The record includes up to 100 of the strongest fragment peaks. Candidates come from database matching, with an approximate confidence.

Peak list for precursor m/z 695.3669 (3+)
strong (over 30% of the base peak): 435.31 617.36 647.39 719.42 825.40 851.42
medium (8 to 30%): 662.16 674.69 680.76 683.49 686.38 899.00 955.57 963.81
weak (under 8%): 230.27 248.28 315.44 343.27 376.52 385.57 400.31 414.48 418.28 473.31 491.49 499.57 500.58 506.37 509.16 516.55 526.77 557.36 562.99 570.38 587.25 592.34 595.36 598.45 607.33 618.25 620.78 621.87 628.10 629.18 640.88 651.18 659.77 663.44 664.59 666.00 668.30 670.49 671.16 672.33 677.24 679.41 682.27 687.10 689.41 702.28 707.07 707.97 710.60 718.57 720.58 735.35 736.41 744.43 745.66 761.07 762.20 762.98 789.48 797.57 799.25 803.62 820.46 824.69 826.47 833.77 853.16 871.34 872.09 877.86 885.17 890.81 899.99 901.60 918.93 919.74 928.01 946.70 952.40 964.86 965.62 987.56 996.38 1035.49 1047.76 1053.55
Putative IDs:
1) (+229.16)-LYTEDTTLRDPDFIR: 99%
Formula: C90[13C]4H147N22[15N]O30; Mass error: -0.0 ppm; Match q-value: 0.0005; Precursor neutral mass: 2083.079 Da; Stretches of unproven order: L8-R9, P11-D12
Fragment annotation: 343.27 is b1; 435.31 is y3; 506.37 is b2; 607.33 is b3; 617.36 is y10++; 647.39 is y5; 662.16 is b9++; 674.69 is y11++; 719.42 is b10++; 736.41 is b4; 825.40 is b12++; 851.42 is b5; 899.00 is b13++; 952.40 is b6; 955.57 is b14++; 1053.55 is b7

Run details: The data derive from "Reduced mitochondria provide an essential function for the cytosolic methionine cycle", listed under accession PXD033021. The sample material stems from Paratrimastix pyriformis. Sample conditions: material: cells; tmt channels: differential centrifugation subcellular fractions (LOPIT). Proteins were digested with trypsin. The spectra come from Orbitrap Fusion, and fragmentation was by CID. Fragment m/z values are accurate only to about 0.5.